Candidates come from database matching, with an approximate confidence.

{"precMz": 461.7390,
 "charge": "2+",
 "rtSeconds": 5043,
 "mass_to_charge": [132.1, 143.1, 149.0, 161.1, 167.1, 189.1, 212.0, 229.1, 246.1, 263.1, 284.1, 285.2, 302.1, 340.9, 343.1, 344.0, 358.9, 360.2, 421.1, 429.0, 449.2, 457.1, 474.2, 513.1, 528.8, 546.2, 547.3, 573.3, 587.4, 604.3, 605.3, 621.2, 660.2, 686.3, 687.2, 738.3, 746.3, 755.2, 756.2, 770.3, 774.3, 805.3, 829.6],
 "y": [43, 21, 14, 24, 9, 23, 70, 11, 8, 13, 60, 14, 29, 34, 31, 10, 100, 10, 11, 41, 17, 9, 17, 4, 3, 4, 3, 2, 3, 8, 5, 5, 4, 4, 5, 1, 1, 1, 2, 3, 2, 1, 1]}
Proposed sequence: STIFPNMI 99%
Mods: none; Monoisotopic mass: 921.4630 Da; Precursor mass error: +0.5 ppm; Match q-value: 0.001; Precursor neutral mass: 921.463 Da; Peptide ends: one end was not made by the enzyme; Residues whose order the peaks leave open: S1-T2
Interpreted peaks: 132.1 = y1, 161.1 = a2, 189.1 = b2, 246.1 = y2-NH3, 263.1 = y2, 284.1 = b3-H2O, 302.1 = b3, 360.2 = y3-NH3, 449.2 = b4, 457.1 = y4-NH3, 474.2 = y4, 546.2 = b5, 604.3 = y5-NH3, 621.2 = y5, 660.2 = b6, 774.3 = b7-NH3

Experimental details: Digested with trypsin. MS2 spectra: HCD, acquired on Orbitrap Fusion. MS2 resolution: low (0.5 m/z tolerance).